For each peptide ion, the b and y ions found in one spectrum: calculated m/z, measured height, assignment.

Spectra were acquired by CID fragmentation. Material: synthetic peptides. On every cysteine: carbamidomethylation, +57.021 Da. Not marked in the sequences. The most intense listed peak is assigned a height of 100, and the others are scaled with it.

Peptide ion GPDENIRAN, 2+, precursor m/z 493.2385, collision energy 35
155.0815 [8%] <b2>
204.0979 [13%] <y2>
270.1085 [27%] <b3>
294.1666 [1%] <y5^2>
358.6879 [2%] <y6^2>
360.1990 [100%] <y3>
391.6932 [4%] <b7^2>
399.1510 [24%] <b4>
416.2014 [14%] <y7^2>
427.2118 [20%] <b8^2>
464.7278 [28%] <y8^2>
473.2831 [45%] <y4>
513.1940 [8%] <b5>
587.3260 [57%] <y5>
626.2780 [23%] <b6>
716.3686 [25%] <y6>
782.3792 [24%] <b7>
831.3955 [22%] <y7>
853.4163 [24%] <b8>

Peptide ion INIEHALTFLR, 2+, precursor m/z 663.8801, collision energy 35
228.1343 [25%] <b2>
288.2030 [9%] <y2>
304.1635 [1%] <b5^2>
339.6821 [2%] <b6^2>
341.2183 [11%] <b3>
429.2532 [26%] <y7^2>
435.2714 [14%] <y3>
470.2609 [8%] <b4>
493.7745 [5%] <y8^2>
520.2822 [5%] <b9^2>
536.3191 [39%] <y4>
550.3166 [39%] <y9^2>
576.8242 [2%] <b10^2>
607.3198 [73%] <b5>
649.4032 [53%] <y5>
678.3569 [21%] <b6>
720.4403 [72%] <y6>
791.4410 [18%] <b7>
857.4992 [100%] <y7>
892.4887 [7%] <b8>
986.5418 [56%] <y8>
1039.5571 [7%] <b9>
1099.6259 [19%] <y9>
1152.6411 [7%] <b10>

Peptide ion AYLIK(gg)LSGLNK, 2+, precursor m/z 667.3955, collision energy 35
235.1077 [26%] <b2>
261.1557 [15%] <y2>
348.1918 [58%] <b3>
374.2398 [8%] <y3>
431.2613 [47%] <y4>
437.2613 [8%] <y7^2>
461.2758 [16%] <b4>
493.8033 [40%] <y8^2>
518.2933 [62%] <y5>
550.3453 [100%] <y9^2>
631.3774 [76%] <y6>
631.8770 [22%] <y10^2>
703.4138 [32%] <b5>
816.4978 [34%] <b6>
873.5153 [91%] <y7>
903.5298 [34%] <b7>
960.5513 [9%] <b8>
986.5993 [39%] <y8>
1073.6354 [23%] <b9>
1099.6833 [14%] <y9>
1187.6783 [15%] <b10>

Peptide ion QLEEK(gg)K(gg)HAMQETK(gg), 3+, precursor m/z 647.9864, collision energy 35
242.1499 [4%] <b2>
261.1557 [100%] <y1>
362.2034 [61%] <y2>
371.1925 [2%] <b3>
371.6901 [2%] <b5^2>
411.1947 [4%] <y6^2>
479.7242 [13%] <y7^2>
491.2460 [9%] <y3>
500.2351 [2%] <b4>
561.2885 [23%] <b7^2>
596.8071 [5%] <b8^2>
600.7932 [17%] <y8^2>
619.3046 [8%] <y4>
662.3273 [2%] <b9^2>
721.8621 [37%] <y9^2>
726.3566 [7%] <b10^2>
750.3451 [9%] <y5>
786.3834 [27%] <y10^2>
790.8779 [23%] <b11^2>
821.3822 [15%] <y6>
841.4017 [37%] <b12^2>
850.9047 [58%] <y11^2>
907.4467 [6%] <y12^2>
958.4411 [3%] <y7>

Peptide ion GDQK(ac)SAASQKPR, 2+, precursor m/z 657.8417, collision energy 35
272.1717 [40%] <y2>
301.1143 [7%] <b3>
394.1827 [1%] <b8^2>
400.2667 [30%] <y3>
422.7354 [13%] <y8^2>
458.2120 [2%] <b9^2>
471.2198 [34%] <b4>
507.7882 [16%] <y9^2>
528.3253 [11%] <y4>
558.2518 [5%] <b5>
570.7858 [7%] <b11^2>
571.8174 [100%] <y10^2>
615.3573 [35%] <y5>
629.2889 [22%] <b6>
686.3944 [47%] <y6>
700.3260 [9%] <b7>
757.4315 [32%] <y7>
787.3581 [6%] <b8>
844.4636 [91%] <y8>
915.4166 [13%] <b9>
1014.5691 [17%] <y9>
1043.5116 [13%] <b10>

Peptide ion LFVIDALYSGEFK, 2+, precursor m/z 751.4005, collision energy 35
261.1598 [29%] <b2>
294.1812 [13%] <y2>
360.2282 [30%] <b3>
423.2238 [7%] <y3>
457.7346 [1%] <y8^2>
473.3122 [11%] <b4>
480.2453 [35%] <y4>
567.2773 [56%] <y5>
571.7900 [2%] <y10^2>
588.3392 [16%] <b5>
621.3243 [8%] <y11^2>
659.3763 [34%] <b6>
694.8585 [3%] <y12^2>
730.3406 [100%] <y6>
772.4603 [35%] <b7>
843.4247 [46%] <y7>
914.4618 [44%] <y8>
935.5237 [31%] <b8>
1022.5557 [20%] <b9>
1029.4888 [95%] <y9>
1079.5771 [6%] <b10>
1142.5729 [76%] <y10>
1208.6198 [18%] <b11>
1241.6412 [65%] <y11>
1355.6882 [9%] <b12>
1388.7096 [2%] <y12>

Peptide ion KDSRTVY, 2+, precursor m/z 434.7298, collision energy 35
182.0812 [18%] <y1>
244.1292 [6%] <b2>
344.1928 [52%] <b6^2>
625.3304 [39%] <y5>
687.3784 [15%] <b6>
740.3574 [100%] <y6>

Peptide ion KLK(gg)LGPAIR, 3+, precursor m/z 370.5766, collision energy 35
175.1190 [3%] <y1>
228.6501 [100%] <y4^2>
242.1863 [12%] <b2>
257.1608 [45%] <y5^2>
288.2030 [11%] <y2>
299.2078 [16%] <b4^2>
313.7029 [23%] <y6^2>
327.7185 [47%] <b5^2>
359.2401 [26%] <y3>
411.7634 [8%] <b7^2>
434.7718 [5%] <y7^2>
456.2929 [77%] <y4>
468.3055 [1%] <b8^2>
484.3242 [11%] <b3>
491.3138 [5%] <y8^2>
513.3143 [27%] <y5>
597.4083 [19%] <b4>
626.3984 [2%] <y6>
654.4297 [25%] <b5>

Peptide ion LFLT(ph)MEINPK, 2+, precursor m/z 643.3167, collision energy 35
244.1656 [65%] <y2>
261.1598 [30%] <b2>
358.2085 [48%] <y3>
366.1915 [3%] <y6^2>
374.2438 [6%] <b3>
456.6985 [6%] <y7^2>
471.2926 [47%] <y4>
513.2405 [46%] <y8^2>
555.2578 [3%] <b4>
586.7747 [27%] <y9^2>
600.3351 [100%] <y5>
731.3756 [18%] <y6>
815.3409 [19%] <b6>
912.3896 [37%] <y7>
928.4250 [20%] <b7>
1025.4738 [52%] <y8>
1042.4679 [68%] <b8>
1139.5206 [9%] <b9>
1172.5421 [4%] <y9>